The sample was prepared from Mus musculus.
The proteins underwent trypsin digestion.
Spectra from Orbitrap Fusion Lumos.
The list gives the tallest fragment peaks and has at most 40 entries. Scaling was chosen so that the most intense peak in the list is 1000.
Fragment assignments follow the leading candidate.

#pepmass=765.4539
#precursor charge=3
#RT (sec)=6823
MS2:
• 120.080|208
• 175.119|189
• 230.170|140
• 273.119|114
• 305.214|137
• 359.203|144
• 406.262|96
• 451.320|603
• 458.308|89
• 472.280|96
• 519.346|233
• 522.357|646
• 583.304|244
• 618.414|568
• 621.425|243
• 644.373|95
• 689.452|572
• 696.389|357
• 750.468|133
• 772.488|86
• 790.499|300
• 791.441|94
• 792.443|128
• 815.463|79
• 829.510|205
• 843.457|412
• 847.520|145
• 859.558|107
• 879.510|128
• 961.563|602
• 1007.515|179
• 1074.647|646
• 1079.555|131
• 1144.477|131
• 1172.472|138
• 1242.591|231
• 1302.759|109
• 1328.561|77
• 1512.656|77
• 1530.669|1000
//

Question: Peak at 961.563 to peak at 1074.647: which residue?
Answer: Between the peaks lies a gap of 113.084, matching leucine or isoleucine (L/I), for which the residue mass is 113.084.

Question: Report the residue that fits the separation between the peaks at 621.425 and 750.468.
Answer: Here the gap is 129.043, a match for glutamate (E) with its residue mass of 129.043.

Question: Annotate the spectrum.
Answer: {"451.320": "y1", "522.357": "y2", "621.425": "y3", "750.468": "y4", "879.510": "y5", "406.262": "b1", "519.346": "b2", "618.414": "b3", "689.452": "b4", "790.499": "b5", "847.520": "b6", "961.563": "b7", "1074.647": "b8", "1302.759": "b10", "772.488": "b5-H2O", "829.510": "b6-H2O", "273.119": "TGN internal", "305.214": "cleaved tag"}

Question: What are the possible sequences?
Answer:
* [+304.2071]-TLVATGNLLDLEEVAK[+304.2071]	high, 99%

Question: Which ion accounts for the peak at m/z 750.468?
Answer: Ion y4 is the peak at m/z 750.468: the last 4 residues (EVAK), charge 1+.

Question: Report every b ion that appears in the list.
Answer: b1, b2, b3, b4, b5, b6, b7, b8 and b10.